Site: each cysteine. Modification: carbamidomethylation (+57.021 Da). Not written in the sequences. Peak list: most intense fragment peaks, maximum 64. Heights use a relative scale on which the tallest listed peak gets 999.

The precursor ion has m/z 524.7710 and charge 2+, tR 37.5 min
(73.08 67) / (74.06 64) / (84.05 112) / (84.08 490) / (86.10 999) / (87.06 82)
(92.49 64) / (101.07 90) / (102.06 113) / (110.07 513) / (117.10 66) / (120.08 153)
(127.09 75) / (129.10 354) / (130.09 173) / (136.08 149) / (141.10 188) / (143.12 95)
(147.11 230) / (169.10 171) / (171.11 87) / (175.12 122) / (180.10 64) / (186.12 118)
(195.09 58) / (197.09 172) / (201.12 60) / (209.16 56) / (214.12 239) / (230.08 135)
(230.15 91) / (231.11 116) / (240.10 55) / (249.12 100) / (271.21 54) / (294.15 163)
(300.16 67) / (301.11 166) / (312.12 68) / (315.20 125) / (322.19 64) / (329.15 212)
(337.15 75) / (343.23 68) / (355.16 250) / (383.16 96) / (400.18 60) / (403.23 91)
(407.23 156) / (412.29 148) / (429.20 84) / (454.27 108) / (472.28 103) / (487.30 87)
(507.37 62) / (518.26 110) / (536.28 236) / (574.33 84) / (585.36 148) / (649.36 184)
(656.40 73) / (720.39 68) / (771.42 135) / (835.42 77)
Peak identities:
  84.05 imm(E-H2O)
  84.08 imm(K-NH3)
  86.10 imm(L/I)
  87.06 imm(N)
  102.06 imm(E)
  129.10 y(1)-H2O
  130.09 y(1)-NH3
  147.11 y(1)
  186.12 a(2)
  197.09 b(2)-NH3
  214.12 b(2)
  230.15 y(2)-CH4SO
  294.15 y(2)
  300.16 int DAI
  301.11 int NDA
  312.12 b(3)-NH3
  329.15 b(3)
  343.23 y(3)-CH4SO
  383.16 b(4)-NH3
  400.18 b(4)
  407.23 y(3)
  429.20 int DAIE
  472.28 y(4)-CH4SO
  518.26 y(4)-H2O
  536.28 y(4)
  585.36 y(5)-CH4SO
  649.36 y(5)
  656.40 y(6)-CH4SO
  720.39 y(6)
  771.42 y(7)-CH4SO
  835.42 y(7)
Putative peptide: VNDAIELM(+15.99)K
Probability: 99%
Mods: oxidation on M8
Molecular formula: C44H77N11O16S
Monoisotopic mass: 1047.5270 Da
Error: +0.4 ppm
Explained intensity: 60%
Measured neutral mass: 1047.527 Da
Order taken from the database: V1-N2

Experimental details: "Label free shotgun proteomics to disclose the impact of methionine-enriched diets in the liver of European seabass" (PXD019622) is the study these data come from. Organism(s): Dicentrarchus labrax. European seabass juveniles were fed plant-based diets with four dietary methionine levels (0.77%, 1%, 1.36% and 1.66% w/w; 1% is the reference diet) for 85 days in triplicate tanks. Liver proteomes of three fish per tank (nine per diet) were compared by label-free shotgun proteomics to assess the hepatic response to methionine supplementation. Proteins were cut into peptides with trypsin. The data come from Q Exactive.